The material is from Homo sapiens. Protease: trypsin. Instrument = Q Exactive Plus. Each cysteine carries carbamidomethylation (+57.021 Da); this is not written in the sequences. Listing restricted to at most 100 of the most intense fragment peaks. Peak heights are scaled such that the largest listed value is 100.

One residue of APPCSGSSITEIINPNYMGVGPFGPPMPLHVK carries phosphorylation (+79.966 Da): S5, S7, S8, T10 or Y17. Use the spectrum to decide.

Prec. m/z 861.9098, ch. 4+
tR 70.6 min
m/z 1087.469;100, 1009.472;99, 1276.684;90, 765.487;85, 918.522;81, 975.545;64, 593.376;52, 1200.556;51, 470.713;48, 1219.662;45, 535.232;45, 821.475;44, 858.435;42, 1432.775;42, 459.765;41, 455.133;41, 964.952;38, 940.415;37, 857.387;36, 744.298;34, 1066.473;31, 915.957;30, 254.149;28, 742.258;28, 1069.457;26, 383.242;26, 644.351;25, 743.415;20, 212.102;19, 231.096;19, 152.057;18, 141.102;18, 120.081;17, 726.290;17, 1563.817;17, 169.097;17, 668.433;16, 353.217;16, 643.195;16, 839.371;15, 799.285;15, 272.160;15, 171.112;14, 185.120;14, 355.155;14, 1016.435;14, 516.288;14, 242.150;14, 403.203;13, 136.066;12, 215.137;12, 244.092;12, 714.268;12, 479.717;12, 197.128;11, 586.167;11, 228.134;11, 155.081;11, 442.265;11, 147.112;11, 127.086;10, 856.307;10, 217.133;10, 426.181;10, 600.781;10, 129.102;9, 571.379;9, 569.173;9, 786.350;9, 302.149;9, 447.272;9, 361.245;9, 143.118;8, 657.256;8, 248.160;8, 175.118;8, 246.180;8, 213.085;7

Site = Y17; peptide = APPCSGSSITEIINPNY(ph)MGVGPFGPPMPLHVK. For y18^2+ at 1009.472, b11 at 1087.469 and b12 at 1200.556, Y17 gives a match and placement on T10 gives none. Y17 fits y18^2+ at 1009.472, b11 at 1087.469 and b12 at 1200.556; the alternative, S8, fails to. Modification at Y17 explains y18^2+ at 1009.472, b11 at 1087.469 and b12 at 1200.556; modification at S7 does not.

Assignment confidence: good
Interpreted peaks: y1 147.11 | y2 246.18 | y3 383.24 | y5 593.38 | y7 821.48 | y8 918.52 | y8^2+ 459.77 | y9 975.55 | y11 1219.66 | y12 1276.68 | y14 1432.78 | y15 1563.82 | y18^2+ 1009.47 | b2 169.10 | b4 426.18 | b8 744.30 | b9 857.39 | b11 1087.47 | b12 1200.56 | y1-H2O 129.10 | b8-H2O 726.29 | b9-H2O 839.37 | b10-H2O 940.42 | b11-H2O 1069.46 | a2 141.10 | internal GP-CO 127.09 | internal GP 155.08 | internal IT-H2O 197.13 | internal NP 212.10 | internal TE-H2O 213.09 | internal IT 215.14 | internal IN 228.13 | internal TE 231.10 | internal VGP 254.15 | internal GPF 302.15 | internal PLHV 447.27 | internal PNY(ph) 455.13 | internal NPNY(ph) 569.17 | internal PNY(ph)MG 643.20 | internal PNY(ph)MGV 742.26 | Imm-F 120.08